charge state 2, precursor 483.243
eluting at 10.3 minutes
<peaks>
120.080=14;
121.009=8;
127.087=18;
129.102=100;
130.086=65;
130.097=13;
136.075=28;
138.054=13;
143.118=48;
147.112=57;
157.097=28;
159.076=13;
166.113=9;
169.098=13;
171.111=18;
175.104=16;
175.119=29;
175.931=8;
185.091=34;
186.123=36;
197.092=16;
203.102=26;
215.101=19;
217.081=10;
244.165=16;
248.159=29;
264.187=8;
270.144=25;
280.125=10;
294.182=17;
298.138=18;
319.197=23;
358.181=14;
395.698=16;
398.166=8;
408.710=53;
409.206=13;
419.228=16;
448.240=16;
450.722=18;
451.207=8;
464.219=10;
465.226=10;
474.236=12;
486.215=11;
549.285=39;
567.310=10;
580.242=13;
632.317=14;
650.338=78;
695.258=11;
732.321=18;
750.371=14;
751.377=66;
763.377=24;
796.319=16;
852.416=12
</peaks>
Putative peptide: (ac)-ATTTTEATK
Estimated confidence: almost certain, 99%
Calculated monoisotopic mass: 964.4713 Da; Intensity explained: 43%; Bond coverage: 8 of 8; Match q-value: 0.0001; From protein: Caffeoyl-CoA O-methyltransferase 1 (CCOAOMT1, O49499); Protein positions: 2-10; Protein's organism: Arabidopsis thaliana; Neutral mass: 964.471 Da; Order not shown by the fragments: none
Interpreted peaks:
y1	147.11
y2	248.16
y3	319.20
y4	448.24
y5	549.29
y6	650.34
y7	751.38
y8	852.42
b2	215.10
y1-H2O	129.10
y1-NH3	130.09
y6-H2O	632.32
b2-H2O	197.09
b3-H2O	298.14
precursor-H2O(2+)	474.24

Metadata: The origin of the sample is Arabidopsis thaliana. Digest: trypsin. MS instrument: Orbitrap Exploris 480 | fragmentation: HCD.